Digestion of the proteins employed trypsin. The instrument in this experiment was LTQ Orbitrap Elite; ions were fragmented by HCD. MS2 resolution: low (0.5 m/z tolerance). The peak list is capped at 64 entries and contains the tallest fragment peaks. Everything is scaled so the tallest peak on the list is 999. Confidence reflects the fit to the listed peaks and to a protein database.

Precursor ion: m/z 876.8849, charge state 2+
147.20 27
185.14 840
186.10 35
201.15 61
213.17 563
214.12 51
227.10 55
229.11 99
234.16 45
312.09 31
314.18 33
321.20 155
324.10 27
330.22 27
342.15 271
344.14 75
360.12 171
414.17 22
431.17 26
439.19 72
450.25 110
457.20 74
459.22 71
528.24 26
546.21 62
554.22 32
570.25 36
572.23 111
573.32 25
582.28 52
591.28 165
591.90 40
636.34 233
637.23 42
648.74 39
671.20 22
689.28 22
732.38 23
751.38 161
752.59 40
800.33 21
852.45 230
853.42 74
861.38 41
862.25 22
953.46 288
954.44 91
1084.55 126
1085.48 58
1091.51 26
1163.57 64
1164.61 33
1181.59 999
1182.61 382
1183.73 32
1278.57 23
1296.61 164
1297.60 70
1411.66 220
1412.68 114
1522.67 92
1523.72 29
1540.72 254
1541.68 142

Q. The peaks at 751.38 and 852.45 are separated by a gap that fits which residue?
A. Taking the difference yields 101.07, in agreement with threonine (T), residue mass 101.05.

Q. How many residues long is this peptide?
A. Residue count: 15.

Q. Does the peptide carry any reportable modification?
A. No modifications to list.

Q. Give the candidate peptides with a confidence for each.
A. LVEDDPMTTDWESSK, secure

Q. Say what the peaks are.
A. 147.20 is y1; 185.14 is a2; 213.17 is b2; 234.16 is y2; 314.18 is a3; 321.20 is y3; 324.10 is b3-H2O; 342.15 is b3; 439.19 is b4-H2O; 450.25 is y4; 457.20 is b4; 554.22 is b5-H2O; 572.23 is b5; 573.32 is b5 M+1; 582.28 is y10-H2O²⁺; 591.28 is y10²⁺; 636.34 is y5; 637.23 is y5 M+1; 648.74 is y11²⁺; 751.38 is y6; 800.33 is b7; 852.45 is y7; 853.42 is y7 M+1; 953.46 is y8; 954.44 is y8 M+1; 1084.55 is y9; 1085.48 is y9 M+1; 1163.57 is y10-H2O; 1181.59 is y10; 1182.61 is y10 M+1; 1278.57 is y11-H2O; 1296.61 is y11; 1297.60 is y11 M+1; 1411.66 is y12; 1412.68 is y12 M+1; 1522.67 is y13-H2O; 1540.72 is y13; 1541.68 is y13 M+1

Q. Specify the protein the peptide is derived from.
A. Extracellular solute-binding protein family 1 (Ccel_2997, B8I8V9, Ruminiclostridium cellulolyticum), residues 264 to 278.

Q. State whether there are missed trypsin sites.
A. No missed cleavages.

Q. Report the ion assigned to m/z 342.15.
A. m/z 342.15 is identified as b3, representing the first 3 residues (LVE), charge 1+.

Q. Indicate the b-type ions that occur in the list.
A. b2, b3, b4, b5 and b7.